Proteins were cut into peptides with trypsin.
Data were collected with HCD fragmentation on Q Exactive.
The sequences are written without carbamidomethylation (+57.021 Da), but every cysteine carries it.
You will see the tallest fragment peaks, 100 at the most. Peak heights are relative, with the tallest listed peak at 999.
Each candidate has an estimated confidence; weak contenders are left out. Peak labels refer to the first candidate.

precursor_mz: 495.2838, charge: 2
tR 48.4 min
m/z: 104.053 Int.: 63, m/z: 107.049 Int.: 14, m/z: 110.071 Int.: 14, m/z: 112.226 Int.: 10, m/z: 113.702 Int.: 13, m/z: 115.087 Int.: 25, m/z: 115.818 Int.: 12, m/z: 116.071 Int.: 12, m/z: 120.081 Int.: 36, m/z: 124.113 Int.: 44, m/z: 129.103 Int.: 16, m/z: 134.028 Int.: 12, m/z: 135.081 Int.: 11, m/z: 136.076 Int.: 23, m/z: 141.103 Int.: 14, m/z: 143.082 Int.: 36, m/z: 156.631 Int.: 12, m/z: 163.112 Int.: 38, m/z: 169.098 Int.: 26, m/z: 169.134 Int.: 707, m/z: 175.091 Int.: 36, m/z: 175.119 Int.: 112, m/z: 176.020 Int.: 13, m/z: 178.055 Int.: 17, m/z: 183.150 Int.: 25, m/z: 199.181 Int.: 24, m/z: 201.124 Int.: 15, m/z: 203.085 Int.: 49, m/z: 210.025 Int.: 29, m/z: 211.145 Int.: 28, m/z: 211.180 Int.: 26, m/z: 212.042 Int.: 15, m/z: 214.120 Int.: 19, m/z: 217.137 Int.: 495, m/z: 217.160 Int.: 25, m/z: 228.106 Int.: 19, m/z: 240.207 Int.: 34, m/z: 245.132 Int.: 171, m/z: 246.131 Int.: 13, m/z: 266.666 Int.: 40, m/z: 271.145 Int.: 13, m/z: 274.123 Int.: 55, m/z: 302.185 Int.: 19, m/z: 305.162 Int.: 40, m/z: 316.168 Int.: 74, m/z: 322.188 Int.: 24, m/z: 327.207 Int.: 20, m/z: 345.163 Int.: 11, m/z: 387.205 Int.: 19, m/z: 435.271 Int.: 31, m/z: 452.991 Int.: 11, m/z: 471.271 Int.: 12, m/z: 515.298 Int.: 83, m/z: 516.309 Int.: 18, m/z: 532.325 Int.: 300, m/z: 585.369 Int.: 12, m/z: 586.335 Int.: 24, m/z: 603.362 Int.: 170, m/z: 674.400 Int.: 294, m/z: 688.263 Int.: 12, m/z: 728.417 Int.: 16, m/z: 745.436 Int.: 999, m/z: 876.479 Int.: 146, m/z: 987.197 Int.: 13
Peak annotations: [(104.05, "imm M"), (115.09, "int. AA-CO"), (120.08, "imm F"), (141.10, "int. AP-CO"), (143.08, "int. AA"), (169.10, "int. AP"), (175.09, "int. MA-CO"), (175.12, "y1"), (183.15, "int. PL-CO"), (203.09, "int. MA"), (211.15, "int. PL"), (214.12, "int. AAA"), (217.14, "a2"), (245.13, "b2"), (266.67, "y4^2"), (274.12, "int. MAA"), (302.19, "y5^2"), (305.16, "y2-NH3"), (316.17, "b3"), (322.19, "y2"), (387.21, "b4"), (435.27, "y3"), (515.30, "y4-NH3"), (532.33, "y4"), (586.34, "y5-NH3"), (603.36, "y5"), (674.40, "y6"), (728.42, "y7-NH3"), (745.44, "y7"), (876.48, "y8")]
Putative peptide: LMAAAPLFR
How sure: 0.99
Elemental formula: C46H76N12O10S; Monoisotopic mass: 988.5528 Da; Mass error: +0.2 ppm; Matched intensity: 73%; Order taken from the database: none